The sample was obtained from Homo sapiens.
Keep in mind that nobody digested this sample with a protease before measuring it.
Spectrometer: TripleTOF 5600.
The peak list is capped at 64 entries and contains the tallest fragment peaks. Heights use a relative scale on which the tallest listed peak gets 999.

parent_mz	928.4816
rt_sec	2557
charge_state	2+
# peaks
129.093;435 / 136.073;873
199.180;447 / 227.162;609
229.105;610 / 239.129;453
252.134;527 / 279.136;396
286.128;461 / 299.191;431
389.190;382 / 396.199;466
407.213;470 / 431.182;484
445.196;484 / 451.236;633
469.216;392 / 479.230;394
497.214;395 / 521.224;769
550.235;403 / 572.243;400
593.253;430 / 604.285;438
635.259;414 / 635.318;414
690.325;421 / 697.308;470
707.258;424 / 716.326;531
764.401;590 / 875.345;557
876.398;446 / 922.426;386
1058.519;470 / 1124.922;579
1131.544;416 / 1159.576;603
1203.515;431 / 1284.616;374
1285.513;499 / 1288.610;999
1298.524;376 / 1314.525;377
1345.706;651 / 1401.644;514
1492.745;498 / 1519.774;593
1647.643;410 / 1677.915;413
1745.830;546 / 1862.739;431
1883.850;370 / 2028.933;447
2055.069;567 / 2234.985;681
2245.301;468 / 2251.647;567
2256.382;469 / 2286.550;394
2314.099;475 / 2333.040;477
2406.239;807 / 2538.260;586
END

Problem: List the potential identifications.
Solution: LINNLETFFELDYPK (0.99)

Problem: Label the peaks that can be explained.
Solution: 136.073 Imm-Y | 199.180 a2 | 407.213 y3 | 635.318 y5 | 764.401 y6 | 1058.519 y8 | 1159.576 y9 | 1288.610 y10 | 1401.644 y11

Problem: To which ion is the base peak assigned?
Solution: mz=1288.610; ion=y10; description=the last 10 residues (ETFFELDYPK), charge 1+